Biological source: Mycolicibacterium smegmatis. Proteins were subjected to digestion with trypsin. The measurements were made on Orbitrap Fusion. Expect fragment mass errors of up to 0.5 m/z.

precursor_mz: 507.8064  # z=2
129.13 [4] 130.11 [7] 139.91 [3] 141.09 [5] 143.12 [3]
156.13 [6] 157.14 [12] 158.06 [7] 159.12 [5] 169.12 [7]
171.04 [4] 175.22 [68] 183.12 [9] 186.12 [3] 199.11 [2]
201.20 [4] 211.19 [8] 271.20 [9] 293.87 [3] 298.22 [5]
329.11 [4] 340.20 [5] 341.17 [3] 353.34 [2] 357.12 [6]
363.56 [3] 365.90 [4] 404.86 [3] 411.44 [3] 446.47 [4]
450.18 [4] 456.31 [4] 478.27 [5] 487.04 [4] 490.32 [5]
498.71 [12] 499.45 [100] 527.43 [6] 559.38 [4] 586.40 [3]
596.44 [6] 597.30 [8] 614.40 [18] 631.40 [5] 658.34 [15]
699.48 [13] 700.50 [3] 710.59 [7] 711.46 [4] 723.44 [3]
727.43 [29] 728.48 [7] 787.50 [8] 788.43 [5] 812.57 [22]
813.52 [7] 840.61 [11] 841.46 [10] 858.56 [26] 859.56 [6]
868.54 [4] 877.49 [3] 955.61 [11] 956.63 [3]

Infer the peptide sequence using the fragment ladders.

At charge 2+, a precursor m/z of 507.8064 gives a neutral mass of 1013.598 Da.

y fragments, read from the C-terminus, starting with one water and one proton (19.018):
y1 175.22: +156.20 = R
y? 559.38: +384.16 = residues not identified by this step
y? 658.34: +98.96 = V
y? 787.50: +129.16 = E
y? 858.56: +71.06 = A
Remainder from the last y ion to MH+: 156.05 = R

The b-ion series, read from the N-terminus, with a start of 1.007 (one proton):
b? 456.31: +455.30 = residues not identified by this step
b? 527.43: +71.12 = A
b? 614.40: +86.97 = S
b? 727.43: +113.03 = L/I
b? 840.61: +113.18 = L/I
Interval from the last b ion to the full peptide (MH+ less H2O): 155.98 = R

RAEVASLLR is the matched peptide, and its calculated mass is 1013.598 Da. These steps cannot tell L from I.

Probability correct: 99%
Assignments:
129.13,a1
157.14,y1-H2O
175.22,y1
211.19,b2-NH3
271.20,y2-NH3 or y5-H2O++
340.20,b3-NH3
456.31,b4
498.71,precursor-H2O++
527.43,b5
559.38,y5
586.40,a6
596.44,b6-H2O
597.30,b6-NH3
614.40,b6
658.34,y6
699.48,a7
727.43,b7
728.48,b7 isotope
787.50,y7
788.43,y7 isotope
812.57,a8
840.61,b8
858.56,y8
859.56,y8 isotope